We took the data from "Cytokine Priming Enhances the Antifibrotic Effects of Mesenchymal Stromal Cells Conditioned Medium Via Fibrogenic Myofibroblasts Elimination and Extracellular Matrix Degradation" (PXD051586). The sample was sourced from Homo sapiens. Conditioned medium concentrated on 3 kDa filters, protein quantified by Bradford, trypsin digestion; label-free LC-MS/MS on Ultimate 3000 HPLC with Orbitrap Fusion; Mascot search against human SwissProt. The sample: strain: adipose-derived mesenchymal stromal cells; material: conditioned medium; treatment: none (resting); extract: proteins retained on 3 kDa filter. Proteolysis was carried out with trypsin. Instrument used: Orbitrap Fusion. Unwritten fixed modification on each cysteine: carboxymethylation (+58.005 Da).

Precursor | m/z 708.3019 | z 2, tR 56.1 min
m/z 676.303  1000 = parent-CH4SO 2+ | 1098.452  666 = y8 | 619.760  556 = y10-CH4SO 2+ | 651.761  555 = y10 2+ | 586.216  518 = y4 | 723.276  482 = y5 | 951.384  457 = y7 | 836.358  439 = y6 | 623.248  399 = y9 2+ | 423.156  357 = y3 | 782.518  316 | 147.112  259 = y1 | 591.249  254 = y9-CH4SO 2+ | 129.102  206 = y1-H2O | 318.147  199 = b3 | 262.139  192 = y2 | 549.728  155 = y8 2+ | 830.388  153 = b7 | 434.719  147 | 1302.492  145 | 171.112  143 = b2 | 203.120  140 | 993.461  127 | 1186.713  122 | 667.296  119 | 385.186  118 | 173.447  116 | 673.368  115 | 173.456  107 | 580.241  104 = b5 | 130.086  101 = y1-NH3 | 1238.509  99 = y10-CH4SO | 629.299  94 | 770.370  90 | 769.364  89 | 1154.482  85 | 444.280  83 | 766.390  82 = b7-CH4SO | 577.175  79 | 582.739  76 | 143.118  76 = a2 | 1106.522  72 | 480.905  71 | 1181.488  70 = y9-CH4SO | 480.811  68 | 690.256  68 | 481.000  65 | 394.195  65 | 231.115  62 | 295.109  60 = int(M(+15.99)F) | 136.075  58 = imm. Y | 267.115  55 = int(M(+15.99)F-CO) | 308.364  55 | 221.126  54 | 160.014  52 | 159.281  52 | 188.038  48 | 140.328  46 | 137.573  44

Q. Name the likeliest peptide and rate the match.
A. {"LGM(+15.99)FDLHYCDK": 0.99}

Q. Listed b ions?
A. b2, b3, b5 and b7.

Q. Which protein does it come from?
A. Alpha-1-antiproteinase (SERPINA1, P34955, Bos taurus), residues 246 to 256.

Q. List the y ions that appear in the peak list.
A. y1, y2, y3, y4, y5, y6, y7, y8, y9 and y10.